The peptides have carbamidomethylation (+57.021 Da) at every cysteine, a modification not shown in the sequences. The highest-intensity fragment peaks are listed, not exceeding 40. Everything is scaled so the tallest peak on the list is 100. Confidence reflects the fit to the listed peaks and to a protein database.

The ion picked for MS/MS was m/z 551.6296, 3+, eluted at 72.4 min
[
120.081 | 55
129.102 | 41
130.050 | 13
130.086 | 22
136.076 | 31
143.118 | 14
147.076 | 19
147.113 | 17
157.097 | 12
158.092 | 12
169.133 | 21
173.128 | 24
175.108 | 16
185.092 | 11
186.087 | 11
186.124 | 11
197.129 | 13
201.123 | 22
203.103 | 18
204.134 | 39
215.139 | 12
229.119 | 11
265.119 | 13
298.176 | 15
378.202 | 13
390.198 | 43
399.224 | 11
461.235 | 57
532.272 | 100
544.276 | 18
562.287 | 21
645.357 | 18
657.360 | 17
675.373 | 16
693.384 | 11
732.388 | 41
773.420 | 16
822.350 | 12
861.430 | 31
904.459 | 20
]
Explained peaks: y1 +K = 147.11; y2 +G = 204.13; y4 +GE = 390.20; y5 +A = 461.24; y6 +A = 532.27; y7 +I = 645.36; y8 +S = 732.39; y9 +E = 861.43; b2 +TT = 203.10; b6 = 693.38; y1-H2O = 129.10; y1-NH3 = 130.09; y2-H2O = 186.12; b2-H2O = 185.09; b3-H2O = 298.18; b4-H2O = 399.22; b5-H2O = 562.29; b6-H2O = 675.37; a2 = 175.11; int(SI-CO) = 173.13; int(TI-H2O) = 197.13; int(SI) = 201.12; int(TI) = 215.14; int(VE) = 229.12; int(TY) = 265.12; int(ITY) = 378.20; immonium Y = 136.08
Call: TTITYLVESIAAGEGK
Reliability: 0.99
Modified residues: none | Molecular formula: C73H121N17O26 | Cleavages seen: 10 of 15 | Neutral mass: 1651.867 Da | Order not fixed by the main ion series: I3-L6, G13-E14

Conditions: The enzyme used for digestion was trypsin. Fragmentation: HCD; instrument: Orbitrap Exploris 480.